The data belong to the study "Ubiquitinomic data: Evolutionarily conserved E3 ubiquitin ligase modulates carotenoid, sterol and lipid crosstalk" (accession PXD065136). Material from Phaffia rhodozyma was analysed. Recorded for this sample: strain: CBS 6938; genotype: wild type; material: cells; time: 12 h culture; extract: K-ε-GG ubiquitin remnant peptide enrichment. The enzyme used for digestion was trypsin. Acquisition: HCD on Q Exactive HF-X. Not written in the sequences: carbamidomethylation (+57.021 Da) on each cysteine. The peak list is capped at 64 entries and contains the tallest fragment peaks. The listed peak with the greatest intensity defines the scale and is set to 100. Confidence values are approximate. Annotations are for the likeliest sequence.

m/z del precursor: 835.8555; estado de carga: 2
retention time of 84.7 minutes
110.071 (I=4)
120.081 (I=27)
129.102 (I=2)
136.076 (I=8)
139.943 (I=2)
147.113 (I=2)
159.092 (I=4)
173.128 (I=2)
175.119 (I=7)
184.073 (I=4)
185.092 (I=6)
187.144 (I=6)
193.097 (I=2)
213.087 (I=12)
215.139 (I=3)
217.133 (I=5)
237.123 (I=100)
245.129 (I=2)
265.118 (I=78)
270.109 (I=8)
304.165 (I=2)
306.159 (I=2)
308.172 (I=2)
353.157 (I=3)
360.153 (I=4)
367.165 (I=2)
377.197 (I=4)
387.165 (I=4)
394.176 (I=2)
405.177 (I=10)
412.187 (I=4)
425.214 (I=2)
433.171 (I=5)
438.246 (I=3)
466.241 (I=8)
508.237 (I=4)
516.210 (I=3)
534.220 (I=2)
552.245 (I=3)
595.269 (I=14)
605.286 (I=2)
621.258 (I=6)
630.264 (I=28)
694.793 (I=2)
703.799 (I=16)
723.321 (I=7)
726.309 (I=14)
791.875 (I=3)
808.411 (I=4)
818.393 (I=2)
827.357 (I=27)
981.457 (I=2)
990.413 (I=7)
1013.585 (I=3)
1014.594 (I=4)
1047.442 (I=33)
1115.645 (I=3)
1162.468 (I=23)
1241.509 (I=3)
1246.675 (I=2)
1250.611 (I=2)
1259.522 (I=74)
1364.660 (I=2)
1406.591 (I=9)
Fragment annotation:
| m/z | ion |
|---|---|
| 237.123 | a2 |
| 265.118 | b2 |
| 1259.522 | y11 |
| 1047.442 | y9 |
| 630.264 | y11++ |
| 120.081 | imm. F |
| 827.357 | y7 |
| 1162.468 | y10 |
| 703.799 | y12++ |
| 726.309 | y6 |
| 595.269 | y5 |
| 213.087 | internal PD |
| 405.177 | y7-H2O++ |
| 1406.591 | y12 |
| 270.109 | internal PDG |
| 136.076 | imm. Y |
| 175.119 | y1 |
| 990.413 | y8 |
| 621.258 | y11-H2O++ |
| 185.092 | internal PD-CO |
| 433.171 | internal PDGY |
| 217.133 | internal FP-CO |
| 377.197 | y3 |
| 412.187 | b3 |
| 508.237 | y4 |
| 360.153 | internal FPD |
| 1241.509 | y11-H2O |
| 245.129 | internal FP |
| 306.159 | y2 |
| 394.176 | b3-H2O |
| 694.793 | y12-H2O++ |
| 534.220 | internal PDGYT |
ID: TYFPDGYTMSMAMR (0.99)
Modified residues: none; Formula: C73H107N17O22S3; Theoretical neutral mass: 1669.6939 Da; Matched intensity: 85%; Protein: Cytochrome c oxidase assembly factor 3 (A0A0F7SNC2); Location: 16-29; Organism: Phaffia rhodozyma; Precursor neutral mass: 1669.696 Da; Residues whose order the peaks leave open: T1-Y2